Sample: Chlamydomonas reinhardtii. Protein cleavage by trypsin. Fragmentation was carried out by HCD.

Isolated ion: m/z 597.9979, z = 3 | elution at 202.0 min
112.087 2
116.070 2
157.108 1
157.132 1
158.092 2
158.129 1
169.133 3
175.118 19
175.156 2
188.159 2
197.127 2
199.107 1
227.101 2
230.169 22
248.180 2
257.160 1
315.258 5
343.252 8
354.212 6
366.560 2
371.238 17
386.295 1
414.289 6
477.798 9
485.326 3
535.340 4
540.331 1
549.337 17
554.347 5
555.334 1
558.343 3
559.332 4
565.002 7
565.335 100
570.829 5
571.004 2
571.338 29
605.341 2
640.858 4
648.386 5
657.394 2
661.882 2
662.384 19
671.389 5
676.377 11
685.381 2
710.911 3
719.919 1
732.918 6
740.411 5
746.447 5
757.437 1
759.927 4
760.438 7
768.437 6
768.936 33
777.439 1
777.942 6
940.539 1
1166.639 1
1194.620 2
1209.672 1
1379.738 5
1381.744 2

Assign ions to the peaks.
- y1, 175.118
- y3, 371.238
- y6^2+, 477.798
- y8^2+, 570.829
- b1, 343.252
- b2, 414.289
- b3, 485.326
- y1-H2O, 157.108
- y1-NH3, 158.092
- y2-NH3, 257.160
- y3-NH3, 354.212
- y9-H3PO4, 1209.672
- y9-H3PO4^2+, 605.341
- y10-H3PO4^2+, 640.858
- y11-H3PO4^2+, 676.377
- b4-H3PO4, 554.347
- b6-H3PO4, 740.411
- b7-H3PO4^2+, 549.337
- b9-H3PO4^2+, 662.384
- b10-H3PO4^2+, 710.911
- b11-H3PO4^2+, 760.438
- a1, 315.258
- a2, 386.295
- precursor-H3PO4^3+, 565.335
- internal-PV-CO, 169.133
- internal-PV, 197.127
- internal-PE-CO, 199.107
- internal-PE, 227.101
- immonium R-NH3, 112.087
- intact tag, 230.169

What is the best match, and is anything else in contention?
[TMT6plex]-LAAS[Phospho]GEK[TMT6plex]PEPVR, 99%